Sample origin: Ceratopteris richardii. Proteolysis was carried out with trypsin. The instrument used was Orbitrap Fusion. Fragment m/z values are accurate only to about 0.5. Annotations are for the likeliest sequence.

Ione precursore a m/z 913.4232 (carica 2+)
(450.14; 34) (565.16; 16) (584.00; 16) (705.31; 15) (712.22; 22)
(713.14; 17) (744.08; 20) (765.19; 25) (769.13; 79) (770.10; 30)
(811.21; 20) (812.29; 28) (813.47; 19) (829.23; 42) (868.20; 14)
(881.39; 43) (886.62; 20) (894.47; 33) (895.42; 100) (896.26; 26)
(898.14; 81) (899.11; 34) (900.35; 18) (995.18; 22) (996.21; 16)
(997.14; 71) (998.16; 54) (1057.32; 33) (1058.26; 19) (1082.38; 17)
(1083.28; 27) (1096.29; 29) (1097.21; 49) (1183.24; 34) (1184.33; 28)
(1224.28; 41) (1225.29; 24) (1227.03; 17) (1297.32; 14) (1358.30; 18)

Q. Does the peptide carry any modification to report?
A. Yes, it is modified: oxidation on M12.

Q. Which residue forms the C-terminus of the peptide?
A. The residue is arginine (R).

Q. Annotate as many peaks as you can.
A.
ion	m/z
y4	565.16
y6 +GM(ox)	769.13
y7 +E	898.14
y8 +V	997.14
y9 +V	1096.29
y10 +Q	1224.28
b8	829.23
b10 +VE	1057.32
b6-H2O	584.00
b8-H2O	811.21
b8-NH3	812.29
y5 or b7-H2O	712.22
y6 isotope	770.10
b8-NH3 isotope	813.47
y7 isotope	899.11
y8 isotope	998.16
b10 isotope	1058.26
y10 isotope	1225.29

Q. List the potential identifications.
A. SAENSLQVVEGM(ox)QFDR 99%

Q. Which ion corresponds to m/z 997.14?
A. The identity of the m/z 997.14 peak is y8: the last 8 residues (VEGMQFDR), charge 1+.

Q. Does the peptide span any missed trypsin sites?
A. Zero.

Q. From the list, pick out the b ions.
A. b8 and b10.